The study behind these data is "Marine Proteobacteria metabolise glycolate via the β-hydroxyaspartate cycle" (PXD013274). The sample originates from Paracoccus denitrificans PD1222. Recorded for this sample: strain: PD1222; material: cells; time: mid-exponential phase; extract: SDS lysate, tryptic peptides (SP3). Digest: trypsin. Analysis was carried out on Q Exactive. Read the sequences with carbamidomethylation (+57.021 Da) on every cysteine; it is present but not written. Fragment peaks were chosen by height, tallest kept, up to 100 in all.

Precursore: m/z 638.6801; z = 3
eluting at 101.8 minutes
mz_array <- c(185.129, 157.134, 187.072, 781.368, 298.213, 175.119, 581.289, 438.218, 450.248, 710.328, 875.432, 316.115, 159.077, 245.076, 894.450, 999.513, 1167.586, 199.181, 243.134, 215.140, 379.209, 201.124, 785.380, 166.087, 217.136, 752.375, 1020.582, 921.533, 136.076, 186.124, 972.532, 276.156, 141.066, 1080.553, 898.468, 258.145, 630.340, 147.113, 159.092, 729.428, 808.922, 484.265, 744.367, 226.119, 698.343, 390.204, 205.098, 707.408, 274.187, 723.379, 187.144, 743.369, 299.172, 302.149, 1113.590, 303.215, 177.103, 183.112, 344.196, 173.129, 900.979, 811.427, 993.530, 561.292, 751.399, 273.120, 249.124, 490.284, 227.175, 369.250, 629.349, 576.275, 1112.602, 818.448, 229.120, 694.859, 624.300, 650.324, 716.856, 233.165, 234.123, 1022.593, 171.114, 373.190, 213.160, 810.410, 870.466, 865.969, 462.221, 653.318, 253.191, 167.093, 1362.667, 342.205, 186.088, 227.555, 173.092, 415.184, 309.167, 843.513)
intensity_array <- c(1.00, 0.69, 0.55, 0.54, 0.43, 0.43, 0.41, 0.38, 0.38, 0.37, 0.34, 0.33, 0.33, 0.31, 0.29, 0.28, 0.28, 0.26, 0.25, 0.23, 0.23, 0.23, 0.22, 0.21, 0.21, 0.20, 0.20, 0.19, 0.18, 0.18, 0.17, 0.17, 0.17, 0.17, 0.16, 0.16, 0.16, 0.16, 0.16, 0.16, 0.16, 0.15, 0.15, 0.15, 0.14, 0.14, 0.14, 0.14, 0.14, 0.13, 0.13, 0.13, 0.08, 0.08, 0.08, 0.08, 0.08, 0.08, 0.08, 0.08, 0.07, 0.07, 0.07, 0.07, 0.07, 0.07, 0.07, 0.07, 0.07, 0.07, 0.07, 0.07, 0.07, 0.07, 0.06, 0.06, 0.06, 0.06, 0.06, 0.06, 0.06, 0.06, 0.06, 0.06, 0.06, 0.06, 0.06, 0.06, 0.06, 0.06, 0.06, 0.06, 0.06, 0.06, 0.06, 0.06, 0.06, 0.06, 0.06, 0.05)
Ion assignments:
175.119	y1 +R
379.209	y3 +GF
450.248	y4 +A
581.289	y5 +M
710.328	y6 +E
781.368	y7 +A
894.450	y8 +L
993.530	y9 +V
1080.553	y10 +S
1167.586	y11 +S
716.856	y14 2+ +AGH
752.375	y15 2+ +A
808.922	y16 2+ +I
900.979	y18 2+ +AL
185.129	b2 +LA
298.213	b3 +L
1020.582	b11
870.466	b18 2+
743.369	y15-H2O 2+
157.134	a2
369.250	internal-ALIA
ID: LALIAAGHSSVLAEMAGFR (near certain, 99%)
Elemental formula: C85H140N24O24S
Mass error: -0.4 ppm
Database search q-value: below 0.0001
Protein match: Sarcosine oxidase subunit beta (Pden_0512, A1AZD0)
Protein's organism: Paracoccus denitrificans
Measured neutral mass: 1913.018 Da
Likely co-fragmented peptide: ADEVLEFLTISHVADEK (3+), giving y1 147.113, b2 187.072, y2 276.156, b3 316.115, b4 415.184, y4 462.221, y5 561.292, y7 785.380, y8 898.468, y9 999.513, y10 1112.602